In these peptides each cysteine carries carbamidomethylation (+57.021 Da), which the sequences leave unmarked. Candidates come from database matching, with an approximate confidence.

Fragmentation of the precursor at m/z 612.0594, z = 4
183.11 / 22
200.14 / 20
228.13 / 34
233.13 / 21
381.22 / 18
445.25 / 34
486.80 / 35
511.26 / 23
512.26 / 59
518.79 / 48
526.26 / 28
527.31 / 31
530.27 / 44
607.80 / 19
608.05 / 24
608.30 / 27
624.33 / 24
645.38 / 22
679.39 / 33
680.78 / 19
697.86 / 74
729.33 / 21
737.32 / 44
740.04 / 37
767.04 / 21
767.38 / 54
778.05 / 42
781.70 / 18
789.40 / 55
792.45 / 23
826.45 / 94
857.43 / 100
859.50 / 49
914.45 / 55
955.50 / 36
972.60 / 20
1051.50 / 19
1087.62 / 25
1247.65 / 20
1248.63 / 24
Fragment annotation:
200.14	a2
228.13	b2
486.80	y8^2
511.26	y12^3
526.26	b9^2
530.27	y13^3
607.80	precursor-17^4
608.05	precursor-17^4 isotope
608.30	precursor-17^4 2nd isotope
624.33	y10^2
645.38	y5
697.86	y11^2
737.32	b12^2
740.04	y18^3
767.04	b19^3
767.38	b19^3 isotope
778.05	y19^3
857.43	b7
859.50	y7
914.45	b8
972.60	y8
1051.50	b9
1087.62	y9
1247.65	y10
Putative peptide: LNMLRNDGHFCDITIRVQDK
Certainty: almost certain
Mods: only the fixed ones
Chemical formula: C103H169N33O32S2
Monoisotopic mass: 2444.2053 Da
Explained intensity: 61%
Cleavages seen: 11 of 19
Protein's organism: Homo sapiens

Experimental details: Source organism: Homo sapiens. Experimental condition: strain: U2OS; treatment: hydroxyurea; time: 24 h; extract: His10-SUMO-2 conjugate purification (denaturing). Proteins were cut into peptides with trypsin. Fragmentation used: HCD.